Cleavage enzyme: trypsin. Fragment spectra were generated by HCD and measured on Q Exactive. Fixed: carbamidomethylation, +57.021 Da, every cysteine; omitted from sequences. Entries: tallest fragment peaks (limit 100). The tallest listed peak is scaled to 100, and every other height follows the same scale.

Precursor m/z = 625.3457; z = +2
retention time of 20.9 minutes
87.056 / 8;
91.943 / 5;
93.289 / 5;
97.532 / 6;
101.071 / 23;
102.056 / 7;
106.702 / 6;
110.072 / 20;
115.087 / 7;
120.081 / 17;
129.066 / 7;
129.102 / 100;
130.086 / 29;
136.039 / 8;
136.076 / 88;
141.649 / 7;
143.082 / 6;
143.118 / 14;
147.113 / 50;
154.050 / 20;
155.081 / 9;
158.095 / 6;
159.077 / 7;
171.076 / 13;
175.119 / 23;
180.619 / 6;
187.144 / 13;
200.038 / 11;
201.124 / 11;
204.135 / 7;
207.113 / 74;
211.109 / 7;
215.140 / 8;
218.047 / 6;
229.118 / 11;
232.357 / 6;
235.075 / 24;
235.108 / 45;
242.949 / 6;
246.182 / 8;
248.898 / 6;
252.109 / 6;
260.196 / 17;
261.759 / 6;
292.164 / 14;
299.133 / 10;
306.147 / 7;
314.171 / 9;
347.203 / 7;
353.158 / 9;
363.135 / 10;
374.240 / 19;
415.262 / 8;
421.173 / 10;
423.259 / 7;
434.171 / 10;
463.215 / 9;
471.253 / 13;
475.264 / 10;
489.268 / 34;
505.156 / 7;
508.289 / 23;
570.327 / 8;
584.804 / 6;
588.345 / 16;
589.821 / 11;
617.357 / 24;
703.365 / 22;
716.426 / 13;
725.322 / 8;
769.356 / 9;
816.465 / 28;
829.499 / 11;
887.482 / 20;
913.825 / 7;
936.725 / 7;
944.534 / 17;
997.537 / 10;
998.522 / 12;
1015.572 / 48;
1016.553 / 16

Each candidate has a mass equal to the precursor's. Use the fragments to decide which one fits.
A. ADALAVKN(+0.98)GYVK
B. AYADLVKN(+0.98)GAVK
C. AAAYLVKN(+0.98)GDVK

Answer: B

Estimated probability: 0.99
Peak annotations:
int. GA-28 101.07
int. GA 129.07
y1-18 129.10
y1-17 130.09
Imm-Y 136.08
y1 147.11
int. DL-28 201.12
a2 207.11
int. DL 229.12
b2 235.11
y2 246.18
b3 306.15
y4 374.24
y8^2 415.26
b4 421.17
int. YADL 463.22
y5 489.27
y10^2 508.29
y11^2 589.82
y6 617.36
y7 716.43
y8 829.50
y9 944.53
y10 1015.57